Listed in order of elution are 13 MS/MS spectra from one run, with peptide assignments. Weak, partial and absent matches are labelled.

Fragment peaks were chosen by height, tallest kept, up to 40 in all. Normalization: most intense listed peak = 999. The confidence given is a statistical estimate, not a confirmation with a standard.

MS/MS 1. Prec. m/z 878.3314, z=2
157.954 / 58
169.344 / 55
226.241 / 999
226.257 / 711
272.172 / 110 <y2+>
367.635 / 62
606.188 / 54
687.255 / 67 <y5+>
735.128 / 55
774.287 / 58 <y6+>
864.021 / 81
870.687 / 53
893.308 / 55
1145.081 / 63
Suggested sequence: SDQGM(ox)TTSSASSM(ox)T(ph)PR (30%) / SDQGM(ox)TTSSASS(ph)M(ox)TPR (15%) / SDQGM(ox)TTSSAS(ph)SM(ox)TPR (5%)

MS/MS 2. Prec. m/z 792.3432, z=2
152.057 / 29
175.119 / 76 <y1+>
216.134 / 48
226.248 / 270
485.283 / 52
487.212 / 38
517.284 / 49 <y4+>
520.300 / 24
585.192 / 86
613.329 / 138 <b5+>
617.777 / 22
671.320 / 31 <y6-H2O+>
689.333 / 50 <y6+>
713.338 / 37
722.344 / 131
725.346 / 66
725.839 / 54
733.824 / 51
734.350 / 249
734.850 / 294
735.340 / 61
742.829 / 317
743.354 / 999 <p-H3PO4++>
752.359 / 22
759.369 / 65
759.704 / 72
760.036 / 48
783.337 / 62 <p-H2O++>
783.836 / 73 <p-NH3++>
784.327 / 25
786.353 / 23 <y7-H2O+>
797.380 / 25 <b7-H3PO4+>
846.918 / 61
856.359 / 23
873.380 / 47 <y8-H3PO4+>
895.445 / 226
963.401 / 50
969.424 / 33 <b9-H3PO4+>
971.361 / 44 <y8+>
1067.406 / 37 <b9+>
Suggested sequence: RIEVDS(ph)DGDGERR (90%)
Modified residues: phosphorylation on S6 | Formula: C58H99N22O28P | Explained intensity: 41% | Residues the ladder does not order: R1-D5, S6-D7, G8-D9, G10-R12

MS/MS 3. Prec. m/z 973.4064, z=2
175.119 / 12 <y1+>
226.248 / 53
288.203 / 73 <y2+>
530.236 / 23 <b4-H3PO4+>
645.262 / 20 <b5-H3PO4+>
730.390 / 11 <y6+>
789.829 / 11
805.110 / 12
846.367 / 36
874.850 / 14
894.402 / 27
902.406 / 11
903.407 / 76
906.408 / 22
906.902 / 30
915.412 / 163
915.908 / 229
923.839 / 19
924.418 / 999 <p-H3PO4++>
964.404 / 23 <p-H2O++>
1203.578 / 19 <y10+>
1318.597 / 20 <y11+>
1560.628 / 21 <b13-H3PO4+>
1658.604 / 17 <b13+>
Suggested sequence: (ac)-S(ph)FRDDNTEEGRNDLR (90%)
Modified residues: acetylation on the N-terminus and phosphorylation on S1 | Formula: C74H117N26O34P | Explained intensity: 64% | Organism: Arabidopsis thaliana | Residues the ladder does not order: S1-D4, N6-E9, G10-D13

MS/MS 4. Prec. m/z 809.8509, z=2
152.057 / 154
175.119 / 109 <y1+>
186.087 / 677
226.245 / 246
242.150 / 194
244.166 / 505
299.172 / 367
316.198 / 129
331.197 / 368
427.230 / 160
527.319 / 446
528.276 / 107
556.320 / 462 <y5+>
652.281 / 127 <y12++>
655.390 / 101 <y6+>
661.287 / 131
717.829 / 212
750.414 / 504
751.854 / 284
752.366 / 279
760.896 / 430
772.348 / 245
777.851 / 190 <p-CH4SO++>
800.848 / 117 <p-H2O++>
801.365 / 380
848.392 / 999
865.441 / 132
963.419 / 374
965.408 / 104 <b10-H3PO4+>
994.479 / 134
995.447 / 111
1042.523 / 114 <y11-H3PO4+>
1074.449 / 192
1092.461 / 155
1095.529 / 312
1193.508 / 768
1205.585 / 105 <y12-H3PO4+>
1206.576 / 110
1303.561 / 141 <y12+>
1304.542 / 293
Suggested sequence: APM(ox)YS(ph)SGSSVPAVNR (60%) / APM(ox)YSS(ph)GSSVPAVNR (20%) / APM(ox)YSSGS(ph)SVPAVNR (5%)

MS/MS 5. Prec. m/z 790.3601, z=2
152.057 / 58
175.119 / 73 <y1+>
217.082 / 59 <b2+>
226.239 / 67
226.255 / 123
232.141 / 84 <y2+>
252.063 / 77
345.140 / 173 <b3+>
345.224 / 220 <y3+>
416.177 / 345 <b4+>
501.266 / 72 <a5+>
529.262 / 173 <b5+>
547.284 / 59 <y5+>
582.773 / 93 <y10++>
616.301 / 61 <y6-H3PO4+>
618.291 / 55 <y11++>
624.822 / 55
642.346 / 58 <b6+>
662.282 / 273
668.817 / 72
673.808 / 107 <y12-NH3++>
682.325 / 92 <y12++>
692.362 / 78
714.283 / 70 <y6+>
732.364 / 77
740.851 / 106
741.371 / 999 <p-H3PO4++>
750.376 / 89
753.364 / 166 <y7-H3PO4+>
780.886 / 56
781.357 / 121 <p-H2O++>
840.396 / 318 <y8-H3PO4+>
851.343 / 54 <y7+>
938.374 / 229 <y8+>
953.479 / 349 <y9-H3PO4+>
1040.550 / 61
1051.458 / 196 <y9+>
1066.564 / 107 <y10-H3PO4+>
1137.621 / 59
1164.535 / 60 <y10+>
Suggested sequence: TDQAILSHS(ph)SDLGR (99%)
Modified residues: phosphorylation on S9 | Formula: C61H103N20O27P | Explained intensity: 78% | Residues the ladder does not order: T1-D2, S10-D11

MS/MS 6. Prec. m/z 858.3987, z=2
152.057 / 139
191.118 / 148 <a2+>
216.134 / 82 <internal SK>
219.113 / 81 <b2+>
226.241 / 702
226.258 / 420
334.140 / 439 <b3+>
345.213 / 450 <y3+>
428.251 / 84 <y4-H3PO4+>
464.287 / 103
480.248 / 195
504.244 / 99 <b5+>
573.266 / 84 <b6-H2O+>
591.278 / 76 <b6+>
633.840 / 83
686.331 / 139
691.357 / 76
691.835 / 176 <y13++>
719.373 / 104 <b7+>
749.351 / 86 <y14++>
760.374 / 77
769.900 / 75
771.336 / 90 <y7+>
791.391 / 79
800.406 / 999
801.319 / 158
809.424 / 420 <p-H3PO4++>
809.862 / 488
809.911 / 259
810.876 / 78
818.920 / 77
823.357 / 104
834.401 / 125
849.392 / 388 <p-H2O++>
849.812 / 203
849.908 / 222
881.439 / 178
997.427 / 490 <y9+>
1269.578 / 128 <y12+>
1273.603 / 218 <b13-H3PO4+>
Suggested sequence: AFDLGSKPEGTST(ph)PTK (80%) / AFDLGSKPEGTS(ph)TPTK (10%)

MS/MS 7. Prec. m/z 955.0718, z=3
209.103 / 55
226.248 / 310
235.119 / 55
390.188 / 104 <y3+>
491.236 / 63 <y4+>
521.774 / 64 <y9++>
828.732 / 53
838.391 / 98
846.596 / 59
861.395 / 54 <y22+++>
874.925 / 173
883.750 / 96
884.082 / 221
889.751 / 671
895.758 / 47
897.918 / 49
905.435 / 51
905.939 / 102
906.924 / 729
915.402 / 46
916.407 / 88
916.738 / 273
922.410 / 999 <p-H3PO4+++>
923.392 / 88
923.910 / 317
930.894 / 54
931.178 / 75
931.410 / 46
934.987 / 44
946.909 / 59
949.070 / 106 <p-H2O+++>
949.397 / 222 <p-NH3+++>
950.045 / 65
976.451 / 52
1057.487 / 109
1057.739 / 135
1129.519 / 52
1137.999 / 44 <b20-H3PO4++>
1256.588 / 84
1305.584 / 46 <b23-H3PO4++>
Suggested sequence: NS(ph)S(ph)KDDADRETLEAEHTTLVTPHH (15%) / NS(ph)SKDDADRET(ph)LEAEHTTLVTPHH (15%) / NSS(ph)KDDADRET(ph)LEAEHTTLVTPHH (10%)

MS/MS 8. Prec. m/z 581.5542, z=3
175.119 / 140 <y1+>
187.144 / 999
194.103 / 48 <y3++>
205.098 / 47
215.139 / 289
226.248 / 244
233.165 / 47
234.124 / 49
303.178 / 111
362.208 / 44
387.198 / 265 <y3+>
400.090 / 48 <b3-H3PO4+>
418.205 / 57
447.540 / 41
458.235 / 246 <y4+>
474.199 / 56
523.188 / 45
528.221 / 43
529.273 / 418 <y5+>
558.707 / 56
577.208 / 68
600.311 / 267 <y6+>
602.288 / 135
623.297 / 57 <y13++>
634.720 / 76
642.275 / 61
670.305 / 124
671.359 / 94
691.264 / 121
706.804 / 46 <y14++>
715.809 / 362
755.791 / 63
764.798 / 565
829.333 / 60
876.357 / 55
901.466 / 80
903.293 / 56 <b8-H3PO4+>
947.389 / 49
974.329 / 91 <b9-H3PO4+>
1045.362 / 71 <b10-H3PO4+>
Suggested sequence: S(ph)YS(ph)PGYEGAAAAAPDR (85%) / SY(ph)S(ph)PGYEGAAAAAPDR (5%)
Modified residues: phosphorylation on S1 and phosphorylation on S3 | Formula: C68H101N19O31P2 | Explained intensity: 30% | Residues the ladder does not order: S1-Y2, P4-A10, P14-D15

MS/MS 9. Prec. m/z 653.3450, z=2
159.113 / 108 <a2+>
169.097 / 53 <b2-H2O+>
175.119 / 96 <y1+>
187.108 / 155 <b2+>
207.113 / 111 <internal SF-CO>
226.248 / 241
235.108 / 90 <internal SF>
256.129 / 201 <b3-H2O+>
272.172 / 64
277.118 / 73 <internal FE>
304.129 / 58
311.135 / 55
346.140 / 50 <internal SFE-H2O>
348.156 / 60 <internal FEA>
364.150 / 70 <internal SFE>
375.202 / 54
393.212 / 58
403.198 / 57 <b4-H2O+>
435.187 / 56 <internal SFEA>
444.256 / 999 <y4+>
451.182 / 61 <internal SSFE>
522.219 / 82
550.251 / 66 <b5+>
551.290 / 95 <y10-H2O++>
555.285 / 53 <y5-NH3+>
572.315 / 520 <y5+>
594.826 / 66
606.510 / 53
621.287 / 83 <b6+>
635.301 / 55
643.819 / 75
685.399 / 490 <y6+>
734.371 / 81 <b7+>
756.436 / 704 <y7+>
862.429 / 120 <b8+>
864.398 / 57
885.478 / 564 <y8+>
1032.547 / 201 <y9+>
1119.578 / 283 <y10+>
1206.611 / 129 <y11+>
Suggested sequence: VSSFEALQPATR (99%)
Modified residues: none | Formula: C57H92N16O19 | Explained intensity: 86% | Residues the ladder does not order: P9-T11

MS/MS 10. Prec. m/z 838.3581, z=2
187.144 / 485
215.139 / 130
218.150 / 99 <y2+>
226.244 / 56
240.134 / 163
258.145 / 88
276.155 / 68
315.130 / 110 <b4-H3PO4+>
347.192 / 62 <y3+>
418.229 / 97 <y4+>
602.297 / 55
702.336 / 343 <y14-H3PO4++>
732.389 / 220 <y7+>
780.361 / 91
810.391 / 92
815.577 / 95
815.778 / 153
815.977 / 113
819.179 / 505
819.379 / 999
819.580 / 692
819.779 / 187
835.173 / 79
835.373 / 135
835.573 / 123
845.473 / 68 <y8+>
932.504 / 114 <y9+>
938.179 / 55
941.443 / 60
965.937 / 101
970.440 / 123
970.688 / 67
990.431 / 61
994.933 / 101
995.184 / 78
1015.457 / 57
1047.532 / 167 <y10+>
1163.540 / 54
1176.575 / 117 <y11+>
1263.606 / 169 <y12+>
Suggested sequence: SSS(ph)ASEDSISNLAEAK (60%) / S(ph)SSASEDSISNLAEAK (30%) / SS(ph)SASEDSISNLAEAK (5%)

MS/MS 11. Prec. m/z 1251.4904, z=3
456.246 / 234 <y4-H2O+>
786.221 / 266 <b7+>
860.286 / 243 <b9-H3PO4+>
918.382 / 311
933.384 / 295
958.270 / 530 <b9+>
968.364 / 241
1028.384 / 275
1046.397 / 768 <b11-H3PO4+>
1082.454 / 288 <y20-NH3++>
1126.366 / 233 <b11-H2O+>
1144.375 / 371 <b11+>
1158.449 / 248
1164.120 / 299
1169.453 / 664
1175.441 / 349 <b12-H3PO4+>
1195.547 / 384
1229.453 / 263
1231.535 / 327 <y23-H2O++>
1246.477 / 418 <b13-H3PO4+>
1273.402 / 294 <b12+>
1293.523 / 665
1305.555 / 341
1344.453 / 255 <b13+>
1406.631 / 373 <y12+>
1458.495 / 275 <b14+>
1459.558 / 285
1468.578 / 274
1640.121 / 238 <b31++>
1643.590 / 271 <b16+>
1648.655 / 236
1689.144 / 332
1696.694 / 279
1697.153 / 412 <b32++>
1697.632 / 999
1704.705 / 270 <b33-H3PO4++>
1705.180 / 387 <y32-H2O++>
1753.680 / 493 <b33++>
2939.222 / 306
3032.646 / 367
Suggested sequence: S(ph)ASESEDGDSVEANNASEDGDTVEDKNTSEENIVE (35%) / SASES(ph)EDGDSVEANNASEDGDTVEDKNTSEENIVE (30%) / SAS(ph)ESEDGDSVEANNASEDGDTVEDKNTSEENIVE (20%)

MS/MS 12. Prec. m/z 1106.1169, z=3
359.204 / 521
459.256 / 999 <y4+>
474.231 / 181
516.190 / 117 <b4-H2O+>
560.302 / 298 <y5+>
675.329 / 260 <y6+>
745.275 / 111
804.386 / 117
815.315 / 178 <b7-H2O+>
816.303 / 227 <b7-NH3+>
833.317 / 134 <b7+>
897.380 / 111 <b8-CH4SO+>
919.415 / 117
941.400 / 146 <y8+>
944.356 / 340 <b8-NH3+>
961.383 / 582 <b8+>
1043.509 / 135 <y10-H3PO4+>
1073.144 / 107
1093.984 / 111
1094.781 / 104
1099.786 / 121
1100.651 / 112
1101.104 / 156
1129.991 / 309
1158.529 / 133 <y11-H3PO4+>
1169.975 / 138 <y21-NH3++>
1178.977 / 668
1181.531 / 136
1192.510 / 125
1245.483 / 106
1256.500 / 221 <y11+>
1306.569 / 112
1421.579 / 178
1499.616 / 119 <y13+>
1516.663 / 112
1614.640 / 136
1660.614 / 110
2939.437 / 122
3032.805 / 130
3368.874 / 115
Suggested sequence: EAWM(ox)NNAQPSVDNTENGWDAES(ph)VDTPSQK (90%)
Modified residues: oxidation on M4 and phosphorylation on S22 | Formula: C134H199N38O57PS | Explained intensity: 50% | Residues the ladder does not order: E1-A7, P9-N16, G17-W18, D19-E21, S22-V23, P26-K29

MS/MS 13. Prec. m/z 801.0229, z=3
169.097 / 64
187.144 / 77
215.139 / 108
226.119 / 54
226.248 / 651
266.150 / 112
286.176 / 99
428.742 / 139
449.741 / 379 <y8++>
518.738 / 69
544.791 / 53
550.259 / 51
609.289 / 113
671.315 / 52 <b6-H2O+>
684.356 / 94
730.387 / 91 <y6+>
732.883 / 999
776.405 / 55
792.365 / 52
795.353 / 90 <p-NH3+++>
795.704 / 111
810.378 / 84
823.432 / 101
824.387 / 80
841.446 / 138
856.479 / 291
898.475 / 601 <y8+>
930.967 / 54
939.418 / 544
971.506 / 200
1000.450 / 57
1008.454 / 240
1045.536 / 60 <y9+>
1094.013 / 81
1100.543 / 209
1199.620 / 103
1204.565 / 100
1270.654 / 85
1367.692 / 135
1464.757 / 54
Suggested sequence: TSNLSWS(ph)PGSGDSFPADQQLAR (20%) / TS(ph)NLSWSPGSGDSFPADQQLAR (10%) / TSNLS(ph)WSPGSGDSFPADQQLAR (10%) / T(ph)SNLSWSPGSGDSFPADQQLAR (10%)

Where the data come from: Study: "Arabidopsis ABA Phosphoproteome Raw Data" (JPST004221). Derived from Arabidopsis thaliana. Experimental condition: strain: Col-0; genotype: wild type; material: root; treatment: abscisic acid (ABA); dose: 50 µM; time: 0 min; extract: phosphopeptide enrichment (HAMMOC). Digest: trypsin. The measurements used Q Exactive as the mass spectrometer and HCD for fragmentation.